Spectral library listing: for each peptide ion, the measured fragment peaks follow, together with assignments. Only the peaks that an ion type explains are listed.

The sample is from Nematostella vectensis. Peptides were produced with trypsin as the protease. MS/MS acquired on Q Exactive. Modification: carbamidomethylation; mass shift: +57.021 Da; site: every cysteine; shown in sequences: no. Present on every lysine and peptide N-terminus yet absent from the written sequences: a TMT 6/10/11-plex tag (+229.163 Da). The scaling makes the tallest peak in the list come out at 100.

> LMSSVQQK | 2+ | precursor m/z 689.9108
230.170	100	tag ion
315.258	18	a1
343.253	35	b1
376.275	27	y1
446.299	3	a2
474.294	17	b2
504.333	15	y2
561.325	10	b3
615.365	4	y3-NH3
620.362	4	a4
632.391	18	y3
648.357	17	b4
719.429	5	a5
729.417	4	b5-H2O
731.459	7	y4
747.425	13	b5
818.493	8	y5
875.484	14	b6
905.523	18	y6
1003.543	9	b7
1036.563	28	y7
Estimated confidence: 99%

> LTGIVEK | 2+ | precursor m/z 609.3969
230.169	100	tag ion
315.258	21	a1
343.253	33	b1
376.274	24	y1
444.300	8	b2
501.321	9	b3
505.316	12	y2
586.410	6	a4
600.391	6	prec-H2O(2+)
604.384	14	y3
614.405	15	b4
713.472	11	b5
774.489	11	y5
842.514	8	b6
875.537	21	y6
Estimated confidence: 99%

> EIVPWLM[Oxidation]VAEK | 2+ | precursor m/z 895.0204
230.169	56	tag ion
256.143	6	int(PW-CO)
284.138	12	int(PW)
331.216	13	a1
359.211	57	b1
376.274	28	y1
397.222	6	int(PWL)
444.300	21	a2
472.295	86	b2
505.317	14	y2
543.368	20	a3
571.363	100	b3
576.353	23	y3
675.421	14	y4
758.458	27	y5-CH4SO
826.499	7	a5
854.494	10	b5
871.542	14	y6-CH4SO
967.577	8	b6
1057.625	6	y7-CH4SO
1154.672	75	y8-CH4SO
1218.670	18	y8
1253.741	9	y9-CH4SO
Estimated confidence: 99%